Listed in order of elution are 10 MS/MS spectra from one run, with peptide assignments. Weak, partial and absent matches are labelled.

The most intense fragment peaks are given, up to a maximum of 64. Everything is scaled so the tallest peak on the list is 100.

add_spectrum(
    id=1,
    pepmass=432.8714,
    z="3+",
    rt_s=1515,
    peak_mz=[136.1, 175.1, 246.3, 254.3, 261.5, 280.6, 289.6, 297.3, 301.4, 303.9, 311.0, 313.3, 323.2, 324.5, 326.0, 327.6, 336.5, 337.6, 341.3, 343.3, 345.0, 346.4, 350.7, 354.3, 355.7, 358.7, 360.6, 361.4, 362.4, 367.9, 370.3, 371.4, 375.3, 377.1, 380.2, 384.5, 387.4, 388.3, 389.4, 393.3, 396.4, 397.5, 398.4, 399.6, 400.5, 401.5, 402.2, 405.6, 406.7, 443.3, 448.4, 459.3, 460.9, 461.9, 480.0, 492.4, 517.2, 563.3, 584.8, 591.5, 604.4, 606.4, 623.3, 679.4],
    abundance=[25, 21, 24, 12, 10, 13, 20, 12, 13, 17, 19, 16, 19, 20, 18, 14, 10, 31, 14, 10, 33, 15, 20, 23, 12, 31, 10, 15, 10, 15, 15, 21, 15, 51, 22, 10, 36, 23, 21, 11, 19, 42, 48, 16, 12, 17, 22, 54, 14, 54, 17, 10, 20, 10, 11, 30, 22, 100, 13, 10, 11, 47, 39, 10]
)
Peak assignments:
* 175.1 = y1
* 246.3 = y2
* 377.1 = y3
* 563.3 = y5
* 346.4 = y6++
* 492.4 = y8++
* 584.8 = y10++
* 443.3 = b4
* 606.4 = b5
* 303.9 = b5++
* 367.9 = b6++
* 460.9 = b8++
* 136.1 = immonium Y
Peptide call: KGQEYQN[Deamidated]AMAR
Assignment confidence: 98%
Modifications: deamidation on N7 | Error: -0.4 ppm | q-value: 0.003

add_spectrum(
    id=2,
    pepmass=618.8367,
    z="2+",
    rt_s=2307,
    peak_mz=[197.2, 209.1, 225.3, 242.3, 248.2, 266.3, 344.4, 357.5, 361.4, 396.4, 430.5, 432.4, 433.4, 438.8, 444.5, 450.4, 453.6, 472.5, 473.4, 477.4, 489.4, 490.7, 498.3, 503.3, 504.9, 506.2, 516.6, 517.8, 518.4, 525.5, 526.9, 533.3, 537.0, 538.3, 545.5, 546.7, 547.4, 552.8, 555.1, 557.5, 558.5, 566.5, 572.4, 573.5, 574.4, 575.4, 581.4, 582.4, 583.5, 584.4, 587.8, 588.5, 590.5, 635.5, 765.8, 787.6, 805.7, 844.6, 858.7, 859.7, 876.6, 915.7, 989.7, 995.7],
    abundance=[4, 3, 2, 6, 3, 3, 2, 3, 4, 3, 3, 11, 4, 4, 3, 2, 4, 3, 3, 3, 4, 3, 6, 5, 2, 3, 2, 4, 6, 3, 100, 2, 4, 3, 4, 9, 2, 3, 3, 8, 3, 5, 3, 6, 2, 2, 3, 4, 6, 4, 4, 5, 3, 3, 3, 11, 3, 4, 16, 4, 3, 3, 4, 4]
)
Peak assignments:
* 787.6 = y7
* 858.7 = y8
* 995.7 = y9
* 546.7 = y10++
* 242.3 = b2
* 450.4 = b4
* 635.5 = b6
* 876.6 = b8
* 989.7 = b9
* 344.4 = y3-NH3
* 432.4 = b4-H2O
* 859.7 = y8 isotope
Peptide call: [Carbamidomethyl]-SPHAGQLQLTK
Assignment confidence: 50%
Runners-up: SPH[Carbamidomethyl]AGQLQLTK (confidence 20%); another sequence or form (confidence 30%)
Too few site-determining ions to place the modification firmly.

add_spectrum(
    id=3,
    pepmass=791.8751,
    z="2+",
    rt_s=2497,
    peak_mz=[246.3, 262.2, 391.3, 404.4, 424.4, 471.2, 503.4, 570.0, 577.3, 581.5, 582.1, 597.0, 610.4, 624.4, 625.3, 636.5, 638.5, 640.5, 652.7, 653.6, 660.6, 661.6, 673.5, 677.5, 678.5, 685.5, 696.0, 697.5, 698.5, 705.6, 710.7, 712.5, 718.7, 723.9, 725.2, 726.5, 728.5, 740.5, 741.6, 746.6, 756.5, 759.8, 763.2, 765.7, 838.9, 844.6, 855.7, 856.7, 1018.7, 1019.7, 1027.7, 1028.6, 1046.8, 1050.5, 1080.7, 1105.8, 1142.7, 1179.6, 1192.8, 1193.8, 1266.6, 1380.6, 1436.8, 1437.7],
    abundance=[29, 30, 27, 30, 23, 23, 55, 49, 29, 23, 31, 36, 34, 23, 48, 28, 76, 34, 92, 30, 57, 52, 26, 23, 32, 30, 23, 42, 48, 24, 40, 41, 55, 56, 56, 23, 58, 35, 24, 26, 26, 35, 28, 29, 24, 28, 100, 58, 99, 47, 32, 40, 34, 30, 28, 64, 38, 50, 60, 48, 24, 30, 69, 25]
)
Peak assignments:
* 246.3 = y2
* 404.4 = y4
* 503.4 = y5
* 697.5 = y6
* 855.7 = y8
* 1018.7 = y9
* 1105.8 = y10
* 1192.8 = y11
* 597.0 = y11++
* 718.7 = y13++
* 262.2 = b2
* 391.3 = b3
* 728.5 = b6
* 1080.7 = b9
* 1179.6 = b10
* 1266.6 = b11
* 1436.8 = b13
* 856.7 = y8 isotope
* 1019.7 = y9 isotope
* 1193.8 = y11 isotope
* 1437.7 = b13 isotope
Peptide call: FNESSYASH[Carbamidomethyl]VSAVK
Assignment confidence: 70%
Runners-up: another sequence or form (confidence 30%)

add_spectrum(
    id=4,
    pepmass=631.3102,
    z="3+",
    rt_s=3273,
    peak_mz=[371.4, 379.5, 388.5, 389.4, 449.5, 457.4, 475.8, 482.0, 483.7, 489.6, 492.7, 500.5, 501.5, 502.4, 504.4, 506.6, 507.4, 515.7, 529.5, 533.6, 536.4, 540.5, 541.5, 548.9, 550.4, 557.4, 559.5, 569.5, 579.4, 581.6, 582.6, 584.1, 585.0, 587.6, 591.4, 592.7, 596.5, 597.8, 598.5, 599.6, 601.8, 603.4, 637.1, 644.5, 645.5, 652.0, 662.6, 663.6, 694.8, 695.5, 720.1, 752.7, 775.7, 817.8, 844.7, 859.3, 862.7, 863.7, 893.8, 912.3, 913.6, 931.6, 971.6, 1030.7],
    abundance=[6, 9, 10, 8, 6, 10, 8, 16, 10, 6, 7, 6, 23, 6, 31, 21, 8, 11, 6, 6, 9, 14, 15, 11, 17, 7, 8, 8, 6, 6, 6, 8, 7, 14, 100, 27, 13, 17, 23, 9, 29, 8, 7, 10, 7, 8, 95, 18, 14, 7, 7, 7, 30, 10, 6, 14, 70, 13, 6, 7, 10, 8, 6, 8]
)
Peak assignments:
* 504.4 = y4
* 591.4 = y5
* 662.6 = y6
* 775.7 = y7
* 388.5 = y7++
* 862.7 = y8
* 500.5 = b4
* 931.6 = b8
* 1030.7 = b9
* 559.5 = b10++
* 752.7 = b14++
* 371.4 = y3-H2O
* 644.5 = y6-H2O
* 587.6 = y11-H2O++
* 913.6 = b8-H2O
* 457.4 = b8-H2O++
* 596.5 = y11++ or b5-H2O
* 663.6 = y6 isotope
* 863.7 = y8 isotope
Peptide call: EKELNSDN[Deamidated]VSLASDLTR
Assignment confidence: 55%
Runners-up: EKELN[Deamidated]SDNVSLASDLTR (confidence 40%)
Too few site-determining ions to place the modification firmly.

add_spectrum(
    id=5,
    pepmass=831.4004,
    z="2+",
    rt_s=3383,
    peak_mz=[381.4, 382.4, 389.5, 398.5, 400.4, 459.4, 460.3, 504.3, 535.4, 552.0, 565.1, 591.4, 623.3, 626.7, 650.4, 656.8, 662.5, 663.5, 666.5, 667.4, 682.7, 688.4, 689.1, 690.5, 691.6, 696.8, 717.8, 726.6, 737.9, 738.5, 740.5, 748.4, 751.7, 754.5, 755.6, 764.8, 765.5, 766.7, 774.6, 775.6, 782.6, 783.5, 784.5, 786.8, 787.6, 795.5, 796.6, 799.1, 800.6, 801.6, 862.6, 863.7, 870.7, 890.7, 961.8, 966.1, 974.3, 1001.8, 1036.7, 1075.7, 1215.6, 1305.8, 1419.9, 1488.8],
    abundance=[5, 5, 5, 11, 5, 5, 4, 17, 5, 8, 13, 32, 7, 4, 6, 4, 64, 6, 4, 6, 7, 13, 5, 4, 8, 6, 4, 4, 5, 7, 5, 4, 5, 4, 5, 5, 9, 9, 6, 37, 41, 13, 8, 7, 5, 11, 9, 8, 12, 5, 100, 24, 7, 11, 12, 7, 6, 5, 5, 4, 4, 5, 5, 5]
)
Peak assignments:
* 389.5 = y3
* 504.3 = y4
* 591.4 = y5
* 662.5 = y6
* 775.6 = y7
* 862.6 = y8
* 961.8 = y9
* 1075.7 = y10
* 1305.8 = y12
* 1419.9 = y13
* 800.6 = b7
* 782.6 = b7-H2O
* 663.5 = y6 isotope
* 801.6 = b7 isotope
* 863.7 = y8 isotope
Peptide call: ELNS[Formyl]DNVSLASDLTR
Assignment confidence: 70%
Runners-up: [Formyl]-ELNSDNVSLASDLTR (confidence 15%); another sequence or form (confidence 15%)
Too few site-determining ions to place the modification firmly.

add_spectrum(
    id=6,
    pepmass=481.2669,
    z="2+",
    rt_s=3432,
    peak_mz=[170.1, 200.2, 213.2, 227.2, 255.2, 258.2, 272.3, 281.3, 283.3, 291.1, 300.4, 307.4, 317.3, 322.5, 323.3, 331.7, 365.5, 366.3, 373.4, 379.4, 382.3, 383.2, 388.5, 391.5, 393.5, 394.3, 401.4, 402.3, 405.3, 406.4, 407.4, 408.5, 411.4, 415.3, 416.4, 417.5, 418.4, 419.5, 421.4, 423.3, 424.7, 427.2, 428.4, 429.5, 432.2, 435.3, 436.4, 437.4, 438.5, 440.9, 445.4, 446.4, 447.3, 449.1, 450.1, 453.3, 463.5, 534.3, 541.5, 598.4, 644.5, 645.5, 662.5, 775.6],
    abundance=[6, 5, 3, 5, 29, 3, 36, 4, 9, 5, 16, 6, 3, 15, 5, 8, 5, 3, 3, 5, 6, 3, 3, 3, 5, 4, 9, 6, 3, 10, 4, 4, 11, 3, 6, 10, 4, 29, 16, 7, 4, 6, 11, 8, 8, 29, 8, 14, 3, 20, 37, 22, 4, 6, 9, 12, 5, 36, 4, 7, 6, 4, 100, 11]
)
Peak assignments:
* 421.4 = y3
* 534.3 = y4
* 662.5 = y5
* 775.6 = y6
* 300.4 = b2
* 428.4 = b3
* 541.5 = b4
* 411.4 = b3-NH3
* 272.3 = a2
Peptide call: WLQLVM[Oxidation]R
Assignment confidence: 99%
Modifications: oxidation on M6 | Error: -2.3 ppm | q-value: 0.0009

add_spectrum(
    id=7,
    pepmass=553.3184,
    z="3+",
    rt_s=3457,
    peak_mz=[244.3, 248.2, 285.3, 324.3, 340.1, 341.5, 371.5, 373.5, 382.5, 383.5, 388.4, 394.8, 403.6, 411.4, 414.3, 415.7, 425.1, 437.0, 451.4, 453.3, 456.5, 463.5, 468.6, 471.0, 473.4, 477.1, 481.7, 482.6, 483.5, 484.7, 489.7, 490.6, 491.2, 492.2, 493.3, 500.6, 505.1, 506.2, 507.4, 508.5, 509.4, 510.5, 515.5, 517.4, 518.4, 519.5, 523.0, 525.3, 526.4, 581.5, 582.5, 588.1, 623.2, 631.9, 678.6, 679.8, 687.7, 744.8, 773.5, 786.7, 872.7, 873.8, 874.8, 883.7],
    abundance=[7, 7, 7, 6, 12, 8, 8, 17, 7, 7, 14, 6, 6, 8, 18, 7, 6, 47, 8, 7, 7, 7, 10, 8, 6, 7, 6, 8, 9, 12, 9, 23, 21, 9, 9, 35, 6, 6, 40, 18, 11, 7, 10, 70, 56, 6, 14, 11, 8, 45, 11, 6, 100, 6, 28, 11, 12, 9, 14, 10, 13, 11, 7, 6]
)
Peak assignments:
* 371.5 = y3
* 581.5 = y5
* 678.6 = y6
* 340.1 = y6++
* 388.4 = y7++
* 872.7 = y8
* 437.0 = y8++
* 623.2 = y11++
* 687.7 = y12++
* 744.8 = y13++
* 285.3 = b3
* 414.3 = b4
* 786.7 = b7
* 883.7 = b8
* 588.1 = b11++
* 483.5 = a5
* 582.5 = y5 isotope
* 679.8 = y6 isotope
Peptide call: LGNEPFKPPPPLPVR
Assignment confidence: 99%
Modifications: none | Error: -1.1 ppm | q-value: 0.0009

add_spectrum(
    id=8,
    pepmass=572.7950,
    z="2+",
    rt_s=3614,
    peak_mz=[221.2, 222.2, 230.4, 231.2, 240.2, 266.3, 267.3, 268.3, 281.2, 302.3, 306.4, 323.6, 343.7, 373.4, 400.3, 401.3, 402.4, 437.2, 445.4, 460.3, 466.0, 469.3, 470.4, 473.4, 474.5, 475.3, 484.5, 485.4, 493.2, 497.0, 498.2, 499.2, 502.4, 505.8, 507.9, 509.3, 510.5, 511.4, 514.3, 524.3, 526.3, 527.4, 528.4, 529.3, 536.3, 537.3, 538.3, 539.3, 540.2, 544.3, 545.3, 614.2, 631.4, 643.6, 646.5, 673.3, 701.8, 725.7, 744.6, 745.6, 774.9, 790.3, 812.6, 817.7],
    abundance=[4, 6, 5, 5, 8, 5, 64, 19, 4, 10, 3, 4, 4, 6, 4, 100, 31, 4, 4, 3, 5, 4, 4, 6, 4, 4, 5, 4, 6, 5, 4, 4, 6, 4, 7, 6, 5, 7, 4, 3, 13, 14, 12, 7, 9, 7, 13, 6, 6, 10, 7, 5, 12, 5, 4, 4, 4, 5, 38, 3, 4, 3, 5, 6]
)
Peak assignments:
* 502.4 = y4
* 631.4 = y5
* 744.6 = y6
* 231.2 = b2
* 302.3 = b3
* 401.3 = b4
* 514.3 = b5
* 643.6 = b6
* 402.4 = b4 isotope
* 745.6 = y6 isotope
Peptide call: DDAVLES[Formyl]VIR
Assignment confidence: 80%
Runners-up: another sequence or form (confidence 20%)

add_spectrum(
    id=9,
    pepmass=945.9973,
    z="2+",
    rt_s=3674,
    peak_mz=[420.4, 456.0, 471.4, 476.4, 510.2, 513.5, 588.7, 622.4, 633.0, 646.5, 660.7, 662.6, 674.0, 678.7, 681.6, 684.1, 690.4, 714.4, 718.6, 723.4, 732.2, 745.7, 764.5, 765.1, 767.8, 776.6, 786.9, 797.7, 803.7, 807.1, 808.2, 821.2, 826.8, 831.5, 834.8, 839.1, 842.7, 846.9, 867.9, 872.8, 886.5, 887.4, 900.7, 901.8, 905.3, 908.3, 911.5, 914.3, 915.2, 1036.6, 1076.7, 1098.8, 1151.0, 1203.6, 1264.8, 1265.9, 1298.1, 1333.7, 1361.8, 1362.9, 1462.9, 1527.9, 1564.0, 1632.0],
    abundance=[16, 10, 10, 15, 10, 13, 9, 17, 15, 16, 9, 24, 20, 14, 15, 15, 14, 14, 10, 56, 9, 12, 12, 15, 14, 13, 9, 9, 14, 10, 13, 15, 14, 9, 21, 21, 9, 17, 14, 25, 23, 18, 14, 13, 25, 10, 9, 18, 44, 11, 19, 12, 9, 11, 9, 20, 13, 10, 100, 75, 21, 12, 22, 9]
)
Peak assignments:
* 803.7 = y7
* 1076.7 = y10
* 1264.8 = y12
* 633.0 = y12++
* 1361.8 = y13
* 681.6 = y13++
* 1462.9 = y14
* 732.2 = y14++
* 1564.0 = y15
* 839.1 = y16++
* 1632.0 = b16
* 1362.9 = y13 isotope
Peptide call: TLLTTPTSATTES[Formyl]GIEIK
Assignment confidence: 40%
Runners-up: TLLTTPTSATT[Formyl]ESGIEIK (confidence 25%); TLLTTPTSAT[Formyl]TESGIEIK (confidence 15%); another sequence or form (confidence 20%)
Too few site-determining ions to place the modification firmly.

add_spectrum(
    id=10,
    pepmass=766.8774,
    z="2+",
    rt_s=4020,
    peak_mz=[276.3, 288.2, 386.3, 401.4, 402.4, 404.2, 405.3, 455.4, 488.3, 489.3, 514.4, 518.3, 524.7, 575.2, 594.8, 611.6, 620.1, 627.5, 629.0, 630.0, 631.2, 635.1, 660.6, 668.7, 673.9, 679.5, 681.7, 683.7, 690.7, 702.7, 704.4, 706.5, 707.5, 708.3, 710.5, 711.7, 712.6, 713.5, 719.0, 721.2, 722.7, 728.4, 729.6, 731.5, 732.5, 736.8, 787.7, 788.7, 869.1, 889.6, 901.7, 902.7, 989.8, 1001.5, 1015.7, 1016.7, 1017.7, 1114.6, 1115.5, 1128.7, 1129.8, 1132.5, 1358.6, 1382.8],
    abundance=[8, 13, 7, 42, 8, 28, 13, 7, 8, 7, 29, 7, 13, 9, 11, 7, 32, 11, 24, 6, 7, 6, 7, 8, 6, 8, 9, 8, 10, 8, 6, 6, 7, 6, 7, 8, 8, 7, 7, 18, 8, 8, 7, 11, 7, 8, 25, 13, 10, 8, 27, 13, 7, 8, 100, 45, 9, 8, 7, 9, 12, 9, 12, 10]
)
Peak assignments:
* 288.2 = y2
* 401.4 = y3
* 514.4 = y4
* 627.5 = y5
* 787.7 = y6
* 1129.8 = y9
* 276.3 = b2
* 404.2 = b3
* 631.2 = b5
* 1132.5 = b9
* 1358.6 = b11
* 386.3 = b3-H2O
* 728.4 = b6-H2O
* 1001.5 = b8-H2O
* 1114.6 = b9-H2O
* 402.4 = y3 isotope
* 788.7 = y6 isotope
Peptide call: C[Carbamidomethyl]DQINN[Deamidated]C[Carbamidomethyl]LLLLR
Assignment confidence: 55%
Runners-up: C[Carbamidomethyl]DQ[Deamidated]INNC[Carbamidomethyl]LLLLR (confidence 25%); C[Carbamidomethyl]DQIN[Deamidated]NC[Carbamidomethyl]LLLLR (confidence 10%)
Too few site-determining ions to place the modification firmly.

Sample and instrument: Organism of origin: Drosophila melanogaster. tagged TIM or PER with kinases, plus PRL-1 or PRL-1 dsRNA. Sample conditions: strain: S2; material: cells, immunoprecipitated gel band. The proteins underwent trypsin digestion. The mass spectrometer used was LTQ Orbitrap Elite, with CID as the fragmentation method. The fragment scans are low resolution (about ±0.5 m/z).